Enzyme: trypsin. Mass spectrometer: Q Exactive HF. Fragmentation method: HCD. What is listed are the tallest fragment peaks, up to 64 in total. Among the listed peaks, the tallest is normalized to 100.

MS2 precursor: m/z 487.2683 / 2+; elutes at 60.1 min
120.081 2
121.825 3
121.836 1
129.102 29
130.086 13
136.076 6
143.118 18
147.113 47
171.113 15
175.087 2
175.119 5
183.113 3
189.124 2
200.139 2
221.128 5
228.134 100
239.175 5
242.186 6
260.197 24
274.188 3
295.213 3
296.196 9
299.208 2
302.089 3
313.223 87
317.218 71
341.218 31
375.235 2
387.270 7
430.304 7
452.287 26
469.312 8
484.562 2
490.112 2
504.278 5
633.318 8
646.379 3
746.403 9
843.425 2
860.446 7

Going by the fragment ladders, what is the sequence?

With a charge of 2+, the precursor at m/z 487.2683 amounts to 972.522 Da as a neutral molecule.

y ions in order from the C-terminus, measured from water plus a proton (19.018):
y1 175.119: +156.101 = R
y3 375.235: +200.116 = tentatively L/I + S, or T + V, order unknown
y4 504.278: +129.043 = E
y5 633.318: +129.040 = E
y6 746.403: +113.085 = L/I
y7 860.446: +114.043 = N
What is left from the last y ion to MH+: 113.08 = L/I

b series, reading in from the N-terminus, initial value a proton (1.007):
b2 228.134: +227.127 = tentatively A + R, or L/I + N, or Q + V, order unknown
b3 341.218: +113.084 = L/I

Result: LNLEE<gap 200.116>R, incomplete where a mass is shown. Leu and Ile weigh the same, so both are written L.

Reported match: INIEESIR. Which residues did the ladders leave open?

Gap 200.116 -> SI (200.116)
Its calculated mass is 972.524 Da, and the precursor gives 972.522.

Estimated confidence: 0.95
Lower-ranked matches: INLEESIR (confidence 0.05)
Peak labels for the leading candidate: 175.119 y1 | 200.139 a2 | 228.134 b2 | 313.223 a3 | 341.218 b3 | 375.235 y3 | 504.278 y4 | 633.318 y5 | 746.403 y6 | 843.425 y7-17 | 860.446 y7